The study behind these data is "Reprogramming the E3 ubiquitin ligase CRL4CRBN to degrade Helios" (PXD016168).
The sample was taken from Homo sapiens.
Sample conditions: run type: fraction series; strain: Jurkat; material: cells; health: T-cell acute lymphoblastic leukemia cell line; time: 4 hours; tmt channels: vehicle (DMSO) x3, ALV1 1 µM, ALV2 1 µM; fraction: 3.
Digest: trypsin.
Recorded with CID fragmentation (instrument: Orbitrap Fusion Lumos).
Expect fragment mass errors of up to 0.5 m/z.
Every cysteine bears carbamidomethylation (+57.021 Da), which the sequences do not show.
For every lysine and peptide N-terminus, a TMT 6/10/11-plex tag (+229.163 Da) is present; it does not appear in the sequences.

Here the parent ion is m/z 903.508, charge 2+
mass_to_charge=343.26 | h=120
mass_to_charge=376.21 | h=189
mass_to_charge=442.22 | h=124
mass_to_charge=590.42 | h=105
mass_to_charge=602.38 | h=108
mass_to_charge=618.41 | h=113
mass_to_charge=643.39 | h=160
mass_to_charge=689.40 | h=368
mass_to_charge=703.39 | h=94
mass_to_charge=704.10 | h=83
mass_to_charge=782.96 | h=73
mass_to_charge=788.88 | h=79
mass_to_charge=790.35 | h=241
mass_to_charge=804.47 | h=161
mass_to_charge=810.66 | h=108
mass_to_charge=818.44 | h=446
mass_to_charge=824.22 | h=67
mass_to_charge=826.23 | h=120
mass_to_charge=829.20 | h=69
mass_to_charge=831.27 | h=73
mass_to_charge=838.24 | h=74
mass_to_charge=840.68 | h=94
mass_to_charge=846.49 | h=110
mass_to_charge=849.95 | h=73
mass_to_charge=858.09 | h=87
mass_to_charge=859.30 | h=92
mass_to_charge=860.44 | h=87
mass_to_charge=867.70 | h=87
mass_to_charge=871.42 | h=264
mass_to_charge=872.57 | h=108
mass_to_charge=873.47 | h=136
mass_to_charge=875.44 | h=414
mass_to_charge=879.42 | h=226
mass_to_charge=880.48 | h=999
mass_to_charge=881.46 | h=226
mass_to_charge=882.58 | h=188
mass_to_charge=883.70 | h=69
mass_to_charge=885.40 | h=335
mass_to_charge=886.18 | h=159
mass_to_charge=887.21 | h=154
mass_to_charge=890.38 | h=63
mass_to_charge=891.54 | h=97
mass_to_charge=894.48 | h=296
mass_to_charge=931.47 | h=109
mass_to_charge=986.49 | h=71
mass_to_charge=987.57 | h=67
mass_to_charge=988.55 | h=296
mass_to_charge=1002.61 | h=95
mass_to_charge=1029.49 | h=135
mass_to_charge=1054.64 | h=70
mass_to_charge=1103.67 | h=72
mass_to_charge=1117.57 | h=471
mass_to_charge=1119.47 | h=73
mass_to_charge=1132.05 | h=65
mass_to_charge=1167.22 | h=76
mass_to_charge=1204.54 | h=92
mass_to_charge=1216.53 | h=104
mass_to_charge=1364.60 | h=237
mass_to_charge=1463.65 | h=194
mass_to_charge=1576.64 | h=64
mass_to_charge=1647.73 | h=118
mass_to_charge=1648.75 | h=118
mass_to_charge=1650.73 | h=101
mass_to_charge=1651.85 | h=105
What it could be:
1. LVCTDIADVS[Formyl]VK [90%]
Elemental formula: C73[13C]8H138N16[15N]2O25S
Calculated monoisotopic mass: 1805.0010 Da
Bonds covered: 10 of 11
From protein: mRNA cap guanine-N(7) methyltransferase (RNMT, O43148)
Taxon: Homo sapiens
Measured neutral mass: 1805.001 Da
What each peak is:
mass_to_charge=343.26 | h=120 | label=b1
mass_to_charge=376.21 | h=189 | label=y1
mass_to_charge=442.22 | h=124 | label=b2
mass_to_charge=590.42 | h=105 | label=y3
mass_to_charge=602.38 | h=108 | label=b3
mass_to_charge=618.41 | h=113 | label=?
mass_to_charge=643.39 | h=160 | label=?
mass_to_charge=689.40 | h=368 | label=y4
mass_to_charge=703.39 | h=94 | label=b4
mass_to_charge=704.10 | h=83 | label=?
mass_to_charge=782.96 | h=73 | label=?
mass_to_charge=788.88 | h=79 | label=?
mass_to_charge=790.35 | h=241 | label=a5
mass_to_charge=804.47 | h=161 | label=y5
mass_to_charge=810.66 | h=108 | label=?
mass_to_charge=818.44 | h=446 | label=b5
mass_to_charge=824.22 | h=67 | label=?
mass_to_charge=826.23 | h=120 | label=?
mass_to_charge=829.20 | h=69 | label=?
mass_to_charge=831.27 | h=73 | label=?
mass_to_charge=838.24 | h=74 | label=?
mass_to_charge=840.68 | h=94 | label=?
mass_to_charge=846.49 | h=110 | label=?
mass_to_charge=849.95 | h=73 | label=?
mass_to_charge=858.09 | h=87 | label=?
mass_to_charge=859.30 | h=92 | label=?
mass_to_charge=860.44 | h=87 | label=?
mass_to_charge=867.70 | h=87 | label=?
mass_to_charge=871.42 | h=264 | label=?
mass_to_charge=872.57 | h=108 | label=?
mass_to_charge=873.47 | h=136 | label=?
mass_to_charge=875.44 | h=414 | label=y6
mass_to_charge=879.42 | h=226 | label=?
mass_to_charge=880.48 | h=999 | label=?
mass_to_charge=881.46 | h=226 | label=?
mass_to_charge=882.58 | h=188 | label=?
mass_to_charge=883.70 | h=69 | label=?
mass_to_charge=885.40 | h=335 | label=?
mass_to_charge=886.18 | h=159 | label=?
mass_to_charge=887.21 | h=154 | label=?
mass_to_charge=890.38 | h=63 | label=?
mass_to_charge=891.54 | h=97 | label=?
mass_to_charge=894.48 | h=296 | label=prec-H2O²⁺
mass_to_charge=931.47 | h=109 | label=b6
mass_to_charge=986.49 | h=71 | label=?
mass_to_charge=987.57 | h=67 | label=?
mass_to_charge=988.55 | h=296 | label=y7
mass_to_charge=1002.61 | h=95 | label=b7
mass_to_charge=1029.49 | h=135 | label=?
mass_to_charge=1054.64 | h=70 | label=?
mass_to_charge=1103.67 | h=72 | label=y8
mass_to_charge=1117.57 | h=471 | label=b8
mass_to_charge=1119.47 | h=73 | label=?
mass_to_charge=1132.05 | h=65 | label=?
mass_to_charge=1167.22 | h=76 | label=?
mass_to_charge=1204.54 | h=92 | label=y9
mass_to_charge=1216.53 | h=104 | label=b9
mass_to_charge=1364.60 | h=237 | label=y10
mass_to_charge=1463.65 | h=194 | label=y11
mass_to_charge=1576.64 | h=64 | label=?
mass_to_charge=1647.73 | h=118 | label=?
mass_to_charge=1648.75 | h=118 | label=?
mass_to_charge=1650.73 | h=101 | label=?
mass_to_charge=1651.85 | h=105 | label=?